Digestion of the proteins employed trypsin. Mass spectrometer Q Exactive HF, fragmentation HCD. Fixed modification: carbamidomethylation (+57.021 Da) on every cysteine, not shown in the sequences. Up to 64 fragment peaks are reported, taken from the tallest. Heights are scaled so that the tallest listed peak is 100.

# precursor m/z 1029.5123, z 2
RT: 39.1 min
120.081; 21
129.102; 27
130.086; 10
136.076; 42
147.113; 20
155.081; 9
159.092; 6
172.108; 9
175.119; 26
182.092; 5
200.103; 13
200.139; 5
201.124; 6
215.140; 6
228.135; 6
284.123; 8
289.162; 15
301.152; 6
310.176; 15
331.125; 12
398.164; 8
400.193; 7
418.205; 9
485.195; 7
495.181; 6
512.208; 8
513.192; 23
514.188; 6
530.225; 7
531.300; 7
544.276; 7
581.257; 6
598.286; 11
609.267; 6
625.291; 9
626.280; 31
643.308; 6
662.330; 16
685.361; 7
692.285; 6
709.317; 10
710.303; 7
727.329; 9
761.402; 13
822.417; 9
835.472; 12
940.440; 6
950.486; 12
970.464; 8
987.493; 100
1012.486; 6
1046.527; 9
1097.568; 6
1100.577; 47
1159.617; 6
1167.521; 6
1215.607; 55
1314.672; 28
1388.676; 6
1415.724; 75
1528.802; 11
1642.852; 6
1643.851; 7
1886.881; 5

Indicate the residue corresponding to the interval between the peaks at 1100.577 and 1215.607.
The distance between the peaks is 115.030, which fits the residue mass of aspartate (D), 115.027.

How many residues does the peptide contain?
Peptide length = 18 residues.

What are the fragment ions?
987.493 (y8+); 1415.724 (y12+); 1215.607 (y10+); 1100.577 (y9+); 626.280 (b6-NH3+); 1314.672 (y11+); 175.119 (y1+); 513.192 (b5-NH3+); 662.330 (y5+); 289.162 (y2+); 761.402 (y6+); 200.103 (b2+); 331.125 (int TDN); 1528.802 (y13+); 418.205 (y3+); 172.108 (a2+); 625.291 (b6-H2O+); 727.329 (b7-NH3+); 398.164 (b4-H2O+); 284.123 (b3-NH3+); 512.208 (b5-H2O+); 970.464 (y8-NH3+); 530.225 (b5+); 400.193 (y3-H2O+); 1643.851 (y14+ 13C); 301.152 (b3+); 201.124 (int TV); 1642.852 (y14+); 228.135 (int NI); 215.140 (int IT); 940.440 (b9-H2O+); 643.308 (b6+); 182.092 (b2-H2O+); 200.139 (int NI-CO)

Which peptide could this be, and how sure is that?
QATDNITVDIPEVMIENR
Estimated probability: 0.99
Alternatives: none found

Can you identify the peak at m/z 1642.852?
m/z 1642.852 is y14+: the last 14 residues (NITVDIPEVMIENR), charge 1+.

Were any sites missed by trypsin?
There are none.

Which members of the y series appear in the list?
y1, y2, y3, y5, y6, y8, y9, y10, y11, y12, y13 and y14.

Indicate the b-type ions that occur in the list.
b2, b3, b5 and b6.